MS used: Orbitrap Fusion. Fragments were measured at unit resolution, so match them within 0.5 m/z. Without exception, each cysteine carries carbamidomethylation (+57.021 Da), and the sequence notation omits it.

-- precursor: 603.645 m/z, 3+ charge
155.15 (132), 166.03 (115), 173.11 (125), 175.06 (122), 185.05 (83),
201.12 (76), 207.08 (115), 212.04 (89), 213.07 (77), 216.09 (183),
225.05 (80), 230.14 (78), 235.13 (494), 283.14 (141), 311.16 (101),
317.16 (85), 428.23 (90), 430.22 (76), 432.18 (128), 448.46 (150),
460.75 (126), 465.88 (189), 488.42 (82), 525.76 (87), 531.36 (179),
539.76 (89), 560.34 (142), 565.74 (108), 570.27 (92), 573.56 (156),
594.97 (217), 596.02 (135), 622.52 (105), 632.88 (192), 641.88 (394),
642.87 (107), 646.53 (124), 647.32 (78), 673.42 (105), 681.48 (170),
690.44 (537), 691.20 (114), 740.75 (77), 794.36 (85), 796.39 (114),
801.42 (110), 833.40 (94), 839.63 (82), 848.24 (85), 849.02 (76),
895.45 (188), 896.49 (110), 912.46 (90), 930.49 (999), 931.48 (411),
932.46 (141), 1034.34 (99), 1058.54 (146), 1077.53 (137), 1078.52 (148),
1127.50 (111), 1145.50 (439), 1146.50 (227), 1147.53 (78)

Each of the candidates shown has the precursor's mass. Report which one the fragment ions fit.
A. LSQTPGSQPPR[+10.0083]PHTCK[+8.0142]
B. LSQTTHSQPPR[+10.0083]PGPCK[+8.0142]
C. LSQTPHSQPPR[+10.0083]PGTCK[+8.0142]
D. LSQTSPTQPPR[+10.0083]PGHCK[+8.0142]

C
Matching b and y ions: 9 for A, 12 for B, 15 for C and 7 for D.

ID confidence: 99%
Identified fragments:
ion	m/z
y8	930.49
y12²⁺	690.44
y10	1145.50
y8 isotope	931.48
y11²⁺	641.88
y10 isotope	1146.50
y8²⁺	465.88
y10²⁺	573.56
y9	1058.54
y1	155.15
y12³⁺	460.75
a2	173.11
b3-H2O or y8³⁺	311.16
y7	833.40
y5	570.27
y13²⁺	740.75
b4	430.22
b2	201.12